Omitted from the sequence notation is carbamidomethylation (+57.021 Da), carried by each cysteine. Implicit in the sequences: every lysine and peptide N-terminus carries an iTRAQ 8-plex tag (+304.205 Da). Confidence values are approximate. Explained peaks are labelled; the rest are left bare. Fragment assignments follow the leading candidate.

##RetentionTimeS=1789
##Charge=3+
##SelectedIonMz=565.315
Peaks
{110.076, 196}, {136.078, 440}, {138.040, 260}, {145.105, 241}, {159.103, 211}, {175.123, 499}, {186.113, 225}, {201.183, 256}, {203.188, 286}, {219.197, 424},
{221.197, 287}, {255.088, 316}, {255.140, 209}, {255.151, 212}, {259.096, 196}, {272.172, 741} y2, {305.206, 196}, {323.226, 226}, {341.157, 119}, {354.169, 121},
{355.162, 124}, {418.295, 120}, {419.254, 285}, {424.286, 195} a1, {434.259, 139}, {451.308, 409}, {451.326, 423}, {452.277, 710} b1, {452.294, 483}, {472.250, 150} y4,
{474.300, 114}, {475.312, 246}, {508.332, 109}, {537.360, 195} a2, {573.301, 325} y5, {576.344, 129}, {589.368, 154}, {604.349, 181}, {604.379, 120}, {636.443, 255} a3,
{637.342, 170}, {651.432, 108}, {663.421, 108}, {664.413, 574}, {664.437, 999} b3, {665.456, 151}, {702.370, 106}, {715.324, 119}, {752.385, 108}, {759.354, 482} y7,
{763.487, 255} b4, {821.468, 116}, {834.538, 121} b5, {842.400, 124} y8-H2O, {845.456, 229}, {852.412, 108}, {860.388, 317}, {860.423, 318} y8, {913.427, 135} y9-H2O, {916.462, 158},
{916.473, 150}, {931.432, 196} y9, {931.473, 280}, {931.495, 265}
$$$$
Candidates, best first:
1. FLVVATGETAEPR | 99%
Calculated mass: 1692.9353 Da
Residues whose order the peaks leave open: L2-V3, G7-E8, A10-E11, P12-R13

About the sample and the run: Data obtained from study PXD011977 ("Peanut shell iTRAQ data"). This sample is of Arachis hypogaea origin. Cleaved with trypsin. Instrument = TripleTOF 5600.